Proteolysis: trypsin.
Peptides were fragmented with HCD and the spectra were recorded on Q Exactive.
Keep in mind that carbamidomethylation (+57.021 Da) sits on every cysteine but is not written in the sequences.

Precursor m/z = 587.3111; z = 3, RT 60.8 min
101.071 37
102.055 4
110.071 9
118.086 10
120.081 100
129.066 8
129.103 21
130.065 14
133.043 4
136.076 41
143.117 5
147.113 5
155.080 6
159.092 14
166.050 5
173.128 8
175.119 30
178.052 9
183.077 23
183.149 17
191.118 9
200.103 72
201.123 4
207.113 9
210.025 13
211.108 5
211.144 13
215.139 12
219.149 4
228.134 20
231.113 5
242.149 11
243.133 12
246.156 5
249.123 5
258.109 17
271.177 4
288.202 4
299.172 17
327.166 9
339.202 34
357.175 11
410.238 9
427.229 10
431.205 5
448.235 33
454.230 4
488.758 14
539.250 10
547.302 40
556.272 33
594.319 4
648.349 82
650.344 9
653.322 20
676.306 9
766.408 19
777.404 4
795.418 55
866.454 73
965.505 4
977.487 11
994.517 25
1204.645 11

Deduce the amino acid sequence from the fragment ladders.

With a charge of 3+, the precursor at m/z 587.3111 amounts to 1758.911 Da as a neutral molecule.

Reading from the C-terminal end, the y series starts at water plus a proton (19.018):
y1 175.119: +156.101 = R
y2 288.202: +113.083 = L/I
y3 448.235: +160.033 = C(+57.02)
y4 547.302: +99.067 = V
y5 648.349: +101.047 = T
y6 795.418: +147.069 = F
y7 866.454: +71.036 = A
y8 994.517: +128.063 = Q
y10 1204.645: +210.128 = possibly L/I + P (order not shown)
Step from the final y ion to the whole peptide (MH+): 555.27 = a stretch that the mass alone does not identify

b ladder, read from the N-terminal end, beginning with a proton (1.007):
b2 200.103: +199.096 = possibly A + Q (order not shown)
b3 299.172: +99.069 = V
b4 427.229: +128.057 = Q
b5 556.272: +129.043 = E
b6 653.322: +97.050 = P
b7 766.408: +113.086 = L/I
b9 965.505: +199.097 = possibly A + Q (order not shown)

From these steps alone: [gap 199.096]VQEPLQAFTVCLR. Read L as L or I.

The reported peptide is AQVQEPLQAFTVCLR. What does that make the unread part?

- AQ: calculated 199.096, observed 199.096
Peptide mass: 1758.909 Da (calculated).

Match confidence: 99%
Fragment matches: immonium Q (101.071) | immonium E (102.055) | immonium F (120.081) | immonium C(cam) (133.043) | int. TV-CO (173.128) | y1 (175.119) | b2-NH3 (183.077) | int. PL-CO (183.149) | b2 (200.103) | int. TV (201.123) | int. PL (211.144) | int. QV (228.134) | int. FT-H2O (231.113) | int. LQ (242.149) | int. FT (249.123) | int. QE (258.109) | a3 (271.177) | y2 (288.202) | b3 (299.172) | int. PLQ (339.202) | int. VQE (357.175) | int. PLQA (410.238) | b4 (427.229) | y3-NH3 (431.205) | y3 (448.235) | int. VQEP (454.230) | y8-H2O++ (488.758) | b5-NH3 (539.250) | y4 (547.302) | b5 (556.272) | y10-NH3++ (594.319) | y5 (648.349) | b6 (653.322) | b7 (766.408) | y6-H2O (777.404) | y6 (795.418) | y7 (866.454) | b9 (965.505) | y8-NH3 (977.487) | y8 (994.517) | y10 (1204.645)